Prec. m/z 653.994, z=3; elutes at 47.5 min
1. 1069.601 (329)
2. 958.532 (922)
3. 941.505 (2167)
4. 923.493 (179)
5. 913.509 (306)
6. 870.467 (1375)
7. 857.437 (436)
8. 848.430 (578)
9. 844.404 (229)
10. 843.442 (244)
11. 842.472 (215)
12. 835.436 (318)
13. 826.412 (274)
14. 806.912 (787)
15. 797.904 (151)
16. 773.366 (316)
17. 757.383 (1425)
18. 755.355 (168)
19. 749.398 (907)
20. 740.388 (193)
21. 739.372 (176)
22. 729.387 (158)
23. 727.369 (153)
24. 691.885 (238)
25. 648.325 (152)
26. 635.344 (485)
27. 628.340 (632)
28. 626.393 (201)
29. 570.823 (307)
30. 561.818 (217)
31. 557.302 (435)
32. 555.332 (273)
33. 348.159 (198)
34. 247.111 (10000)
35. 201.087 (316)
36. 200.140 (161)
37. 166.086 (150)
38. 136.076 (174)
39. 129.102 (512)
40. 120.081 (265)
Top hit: ESRALAEIAKAELDDTPM (0.99)
Chemical formula: C82H138N22O31S
Calculated mass: 1958.9619 Da
Intensity explained: 84%
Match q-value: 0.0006
Residues the ladder does not order: E1-L5, P17-M18
Assigned peaks:
1. 1069.601 (329) [b10+]
2. 958.532 (922) [none]
3. 941.505 (2167) [b9+]
4. 923.493 (179) [b9-H2O+]
5. 913.509 (306) [a9+]
6. 870.467 (1375) [b8+]
7. 857.437 (436) [b16++]
8. 848.430 (578) [b16-H2O++]
9. 844.404 (229) [none]
10. 843.442 (244) [none]
11. 842.472 (215) [a8+]
12. 835.436 (318) [none]
13. 826.412 (274) [none]
14. 806.912 (787) [b15++]
15. 797.904 (151) [b15-H2O++]
16. 773.366 (316) [none]
17. 757.383 (1425) [b7+]
18. 755.355 (168) [none]
19. 749.398 (907) [b14++]
20. 740.388 (193) [b14-H2O++]
21. 739.372 (176) [b7-H2O+]
22. 729.387 (158) [a7+]
23. 727.369 (153) [none]
24. 691.885 (238) [b13++]
25. 648.325 (152) [p-NH3+++]
26. 635.344 (485) [b12++]
27. 628.340 (632) [b6+]
28. 626.393 (201) [none]
29. 570.823 (307) [b11++]
30. 561.818 (217) [b11-H2O++]
31. 557.302 (435) [b5+]
32. 555.332 (273) [none]
33. 348.159 (198) [y3+]
34. 247.111 (10000) [y2+]
35. 201.087 (316) [internal-AE]
36. 200.140 (161) [internal-AK]
37. 166.086 (150) [none]
38. 136.076 (174) [none]
39. 129.102 (512) [none]
40. 120.081 (265) [none]

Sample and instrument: Species sampled: Homo sapiens. Digestion: chymotrypsin. Mass spectrometer Q Exactive, fragmentation HCD.